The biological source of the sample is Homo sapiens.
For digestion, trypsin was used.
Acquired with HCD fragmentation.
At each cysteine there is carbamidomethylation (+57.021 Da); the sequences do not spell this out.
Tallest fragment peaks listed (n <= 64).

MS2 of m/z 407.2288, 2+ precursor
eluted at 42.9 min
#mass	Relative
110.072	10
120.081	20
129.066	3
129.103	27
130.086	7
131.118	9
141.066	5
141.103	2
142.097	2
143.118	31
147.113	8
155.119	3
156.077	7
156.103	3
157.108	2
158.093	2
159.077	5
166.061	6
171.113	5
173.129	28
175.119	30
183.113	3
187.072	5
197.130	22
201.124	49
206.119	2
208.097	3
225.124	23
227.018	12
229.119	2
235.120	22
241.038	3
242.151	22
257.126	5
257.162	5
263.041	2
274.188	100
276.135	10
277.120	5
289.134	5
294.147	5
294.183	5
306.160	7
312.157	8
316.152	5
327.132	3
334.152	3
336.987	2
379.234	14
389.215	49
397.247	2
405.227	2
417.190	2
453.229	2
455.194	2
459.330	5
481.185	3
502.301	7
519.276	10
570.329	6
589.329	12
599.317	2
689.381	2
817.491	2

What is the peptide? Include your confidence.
{"[Gln->pyro-Glu]-QLSLDVR": "very strong"}

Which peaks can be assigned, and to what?
| m/z | ion |
|---|---|
| 157.11 | y1-H2O+ |
| 158.09 | y1-NH3+ |
| 175.12 | y1+ |
| 197.13 | a2+ |
| 208.10 | b2-NH3+ |
| 225.12 | b2+ |
| 257.16 | y2-NH3+ |
| 274.19 | y2+ |
| 294.15 | b3-H2O+ |
| 312.16 | b3+ |
| 316.15 | internal-SLD |
| 389.22 | y3+ |
| 502.30 | y4+ |
| 589.33 | y5+ |